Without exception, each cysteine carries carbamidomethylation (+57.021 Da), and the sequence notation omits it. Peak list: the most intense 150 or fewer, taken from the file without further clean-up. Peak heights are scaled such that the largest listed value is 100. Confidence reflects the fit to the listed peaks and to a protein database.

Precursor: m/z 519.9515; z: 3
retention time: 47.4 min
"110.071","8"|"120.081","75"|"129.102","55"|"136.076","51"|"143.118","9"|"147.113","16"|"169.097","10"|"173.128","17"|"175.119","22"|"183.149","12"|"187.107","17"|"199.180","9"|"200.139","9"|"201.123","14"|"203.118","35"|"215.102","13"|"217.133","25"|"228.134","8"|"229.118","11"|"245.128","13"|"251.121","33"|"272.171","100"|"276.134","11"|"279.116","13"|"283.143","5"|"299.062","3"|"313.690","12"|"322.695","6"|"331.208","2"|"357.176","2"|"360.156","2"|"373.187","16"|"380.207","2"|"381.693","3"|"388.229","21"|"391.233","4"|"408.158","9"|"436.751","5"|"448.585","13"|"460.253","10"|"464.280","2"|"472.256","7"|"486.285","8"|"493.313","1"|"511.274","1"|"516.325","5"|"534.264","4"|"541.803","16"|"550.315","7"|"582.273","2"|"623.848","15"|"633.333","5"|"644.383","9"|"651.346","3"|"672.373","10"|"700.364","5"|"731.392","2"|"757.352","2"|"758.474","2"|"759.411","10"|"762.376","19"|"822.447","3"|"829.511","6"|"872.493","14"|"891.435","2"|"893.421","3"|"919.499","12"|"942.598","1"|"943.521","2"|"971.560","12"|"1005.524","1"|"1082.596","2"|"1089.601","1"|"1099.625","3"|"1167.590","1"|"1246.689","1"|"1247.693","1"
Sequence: VDPFQVLDQKGVGR (prob. 99%)
Modifications: none
Calculated mass: 1556.8311 Da
Matched intensity: 36%
Cleavages seen: 11 of 13
Order not fixed by the main ion series: V1-D2, V12-G13
Ion assignments:
120.081,imm F
175.119,y1
187.107,a2
215.102,b2
322.695,y6^2
331.208,y3
357.176,LDQ internal
360.156,DPF internal
373.187,PFQ internal
380.207,y7^2
388.229,y4
436.751,y8^2
448.585,y12^3
472.256,PFQV internal
486.285,y9^2
516.325,y5
541.803,y10-NH3^2
550.315,y10^2
623.848,y11^2
644.383,y6
672.373,y12^2
700.364,PFQVLD internal
759.411,y7
872.493,y8
971.560,y9
1082.596,y10-NH3
1099.625,y10
1246.689,y11
1247.693,y11 13C

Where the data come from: Proteolysis: trypsin. MS used: Q Exactive HF.